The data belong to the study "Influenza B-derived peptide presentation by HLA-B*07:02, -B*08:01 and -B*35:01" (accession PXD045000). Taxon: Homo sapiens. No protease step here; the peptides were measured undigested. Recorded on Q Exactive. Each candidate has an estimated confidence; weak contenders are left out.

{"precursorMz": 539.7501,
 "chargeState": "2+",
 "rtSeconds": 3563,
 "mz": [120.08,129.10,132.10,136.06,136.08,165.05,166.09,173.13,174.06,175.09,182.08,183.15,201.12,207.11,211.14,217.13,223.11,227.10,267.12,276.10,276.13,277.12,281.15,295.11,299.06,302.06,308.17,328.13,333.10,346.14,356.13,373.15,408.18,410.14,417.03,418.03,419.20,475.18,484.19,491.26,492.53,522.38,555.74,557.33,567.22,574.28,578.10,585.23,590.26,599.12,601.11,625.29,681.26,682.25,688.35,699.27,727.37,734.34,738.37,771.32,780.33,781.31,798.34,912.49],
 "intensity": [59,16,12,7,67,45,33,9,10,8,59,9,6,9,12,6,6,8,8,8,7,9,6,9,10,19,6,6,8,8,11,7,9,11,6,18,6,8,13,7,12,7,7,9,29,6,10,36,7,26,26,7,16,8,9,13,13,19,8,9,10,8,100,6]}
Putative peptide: [Gln->pyro-Glu]-QPM[Oxidation]QTNVVY
Probability: 99%
Modified residues: cyclisation to pyroglutamate on the N-terminus and oxidation on M3 | Elemental formula: C47H71N11O16S | Calculated mass: 1077.4801 Da | Intensity explained: 40% | Backbone bonds with an ion: 6 of 8 | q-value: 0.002 | Source protein: Nuclear factor of activated T-cells, cytoplasmic 3 (NFATC3, Q12968)
Peak annotations:
m/z 136.08: imm. Y
m/z 182.08: y1
m/z 281.15: y2
m/z 328.13: a3
m/z 356.13: b3
m/z 373.15: int(PM[Oxidation]Q)
m/z 484.19: b4
m/z 567.22: b5-H2O
m/z 585.23: b5
m/z 681.26: b6-H2O
m/z 682.25: b6-NH3
m/z 699.27: b6
m/z 780.33: b7-H2O
m/z 781.31: b7-NH3
m/z 798.34: b7